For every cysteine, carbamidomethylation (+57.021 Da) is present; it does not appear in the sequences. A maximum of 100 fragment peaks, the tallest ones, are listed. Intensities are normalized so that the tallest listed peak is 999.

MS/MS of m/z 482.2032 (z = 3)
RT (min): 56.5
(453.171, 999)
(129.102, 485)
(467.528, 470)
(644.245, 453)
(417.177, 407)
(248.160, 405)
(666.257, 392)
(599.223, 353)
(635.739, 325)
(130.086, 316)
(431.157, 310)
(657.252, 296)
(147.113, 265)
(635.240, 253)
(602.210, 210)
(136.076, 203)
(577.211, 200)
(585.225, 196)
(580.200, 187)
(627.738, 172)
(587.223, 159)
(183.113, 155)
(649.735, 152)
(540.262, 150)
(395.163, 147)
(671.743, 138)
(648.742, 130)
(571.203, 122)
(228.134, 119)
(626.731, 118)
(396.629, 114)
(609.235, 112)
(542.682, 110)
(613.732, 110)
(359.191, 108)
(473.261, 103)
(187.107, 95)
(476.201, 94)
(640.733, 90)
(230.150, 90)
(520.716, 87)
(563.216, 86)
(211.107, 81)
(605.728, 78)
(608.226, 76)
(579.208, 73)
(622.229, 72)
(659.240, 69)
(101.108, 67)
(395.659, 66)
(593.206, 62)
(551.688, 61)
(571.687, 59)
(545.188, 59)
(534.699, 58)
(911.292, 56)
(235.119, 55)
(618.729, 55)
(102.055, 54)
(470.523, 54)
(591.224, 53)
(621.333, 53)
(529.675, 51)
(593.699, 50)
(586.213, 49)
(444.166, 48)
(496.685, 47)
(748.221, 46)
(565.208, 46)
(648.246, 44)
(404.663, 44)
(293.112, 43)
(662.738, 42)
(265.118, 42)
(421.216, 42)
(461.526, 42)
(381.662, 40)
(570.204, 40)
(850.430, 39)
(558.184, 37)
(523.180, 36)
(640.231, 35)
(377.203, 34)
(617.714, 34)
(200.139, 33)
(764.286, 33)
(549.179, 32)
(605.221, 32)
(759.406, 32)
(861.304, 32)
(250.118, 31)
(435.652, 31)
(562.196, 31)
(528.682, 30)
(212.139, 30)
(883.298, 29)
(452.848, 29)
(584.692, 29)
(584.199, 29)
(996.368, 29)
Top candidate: LNYYTPDYETK with a potassium ion in place of a proton (+37.956 Da); the site is not settled (highly likely, 90%)
Explained peaks: {"147.113": "y1", "248.160": "y2", "377.203": "y3", "540.262": "y4", "395.659": "y6 2+", "609.235": "y9 2+", "666.257": "y10 2+", "228.134": "b2", "129.102": "y1-H2O", "130.086": "y1-NH3", "230.150": "y2-H2O", "359.191": "y3-H2O", "657.252": "y10-H2O 2+", "211.107": "b2-NH3", "200.139": "a2", "476.201": "prec-H2O 3+", "101.108": "imm K", "102.055": "imm E", "136.076": "imm Y"}

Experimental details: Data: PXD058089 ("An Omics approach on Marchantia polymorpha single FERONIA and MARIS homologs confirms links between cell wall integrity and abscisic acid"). The sample originates from Marchantia polymorpha. Cleavage enzyme: trypsin. Setup: Q Exactive Plus, HCD.